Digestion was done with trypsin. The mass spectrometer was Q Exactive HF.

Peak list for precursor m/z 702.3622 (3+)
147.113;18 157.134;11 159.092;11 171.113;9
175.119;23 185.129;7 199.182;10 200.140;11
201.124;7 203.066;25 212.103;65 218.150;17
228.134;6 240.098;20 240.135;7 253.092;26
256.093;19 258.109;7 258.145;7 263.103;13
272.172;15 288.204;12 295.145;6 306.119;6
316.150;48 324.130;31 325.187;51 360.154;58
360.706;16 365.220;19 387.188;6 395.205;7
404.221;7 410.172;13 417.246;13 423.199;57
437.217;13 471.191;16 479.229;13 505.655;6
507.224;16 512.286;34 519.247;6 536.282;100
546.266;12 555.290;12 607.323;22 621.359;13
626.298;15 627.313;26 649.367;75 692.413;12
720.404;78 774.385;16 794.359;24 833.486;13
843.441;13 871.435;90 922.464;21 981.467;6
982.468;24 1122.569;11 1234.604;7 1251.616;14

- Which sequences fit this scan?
  1. HDAVLIAIGSEQPFDFFAK, 99%

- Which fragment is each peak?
    147.113 y1
  157.134 internal IA-CO
  171.113 internal AV
  185.129 internal IA
  200.140 y2-H2O
  201.124 y2-NH3
  212.103 b4^2
  218.150 y2
  240.098 internal EQ-H2O
  240.135 internal IGS-H2O
  253.092 b2
  258.109 internal EQ
  258.145 internal IGS
  263.103 internal FD
  295.145 internal FF
  306.119 b3-H2O
  324.130 b3
  325.187 b6^2
  360.154 internal PFD
  360.706 b7^2
  365.220 y3
  387.188 internal IGSE
  395.205 a4
  410.172 internal FDF
  417.246 b8^2
  423.199 b4
  507.224 internal PFDF
  512.286 y4
  536.282 b5
  627.313 y5
  649.367 b6
  692.413 a7
  720.404 b7
  774.385 y6
  833.486 b8
  871.435 y7
  982.468 y8-NH3

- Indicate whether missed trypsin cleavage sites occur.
  The peptide contains none.

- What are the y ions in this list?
  y1, y2, y3, y4, y5, y6 and y7.

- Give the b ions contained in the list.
  b2, b3, b4, b5, b6, b7 and b8.

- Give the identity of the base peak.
  At m/z 536.282: b5, corresponding to the first 5 residues (HDAVL), charge 1+.